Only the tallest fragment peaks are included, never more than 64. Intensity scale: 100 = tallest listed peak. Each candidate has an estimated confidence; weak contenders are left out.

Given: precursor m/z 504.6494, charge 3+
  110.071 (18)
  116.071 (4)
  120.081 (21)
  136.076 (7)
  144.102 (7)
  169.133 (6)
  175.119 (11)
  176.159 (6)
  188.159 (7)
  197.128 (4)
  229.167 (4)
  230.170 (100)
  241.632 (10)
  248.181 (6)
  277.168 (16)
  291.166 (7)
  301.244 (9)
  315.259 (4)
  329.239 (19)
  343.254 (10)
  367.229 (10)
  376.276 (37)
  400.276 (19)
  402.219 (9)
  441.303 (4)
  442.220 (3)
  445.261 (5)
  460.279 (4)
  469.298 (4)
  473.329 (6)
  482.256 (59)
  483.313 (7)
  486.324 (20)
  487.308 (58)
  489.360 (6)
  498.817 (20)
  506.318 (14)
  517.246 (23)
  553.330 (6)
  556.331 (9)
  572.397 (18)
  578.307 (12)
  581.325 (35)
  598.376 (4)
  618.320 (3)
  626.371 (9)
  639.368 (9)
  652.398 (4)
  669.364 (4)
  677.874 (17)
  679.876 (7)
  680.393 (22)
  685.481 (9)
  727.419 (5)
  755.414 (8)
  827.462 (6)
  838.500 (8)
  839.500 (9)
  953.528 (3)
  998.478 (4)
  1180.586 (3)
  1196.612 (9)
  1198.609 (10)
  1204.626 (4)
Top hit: [TMT6plex]-HDVVFLIT[Dehydrated]K[TMT6plex] (prob. 90%)
Mods: a TMT 6/10/11-plex tag on the N-terminus, dehydration on T8 and a TMT 6/10/11-plex tag on K9 | Calculated mass: 1510.9277 Da | Mass error: -0.9 ppm | Share of listed intensity explained: 44% | Bonds covered: 7 of 8 | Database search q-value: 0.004 | Precursor neutral mass: 1510.926 Da
Peak labels:
y1: 376.276
y3: 572.397
y4: 685.481
b1: 367.229
b2: 482.256
b2(2+): 241.632
b3: 581.325
b3(2+): 291.166
b4: 680.393
b5: 827.462
y2-H2O: 441.303
a3: 553.330
a4: 652.398
imm(H): 110.071
imm(F): 120.081
whole tag: 230.170

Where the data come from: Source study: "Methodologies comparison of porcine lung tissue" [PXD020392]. Species: Sus scrofa domesticus. Conditions of this sample: material: lung tissue; tmt mix: control and hydrogen sulfide inhalation lung samples; fraction: fraction 4. Digest: trypsin. For these measurements the instrument was Orbitrap Fusion Lumos and fragmentation was done by HCD.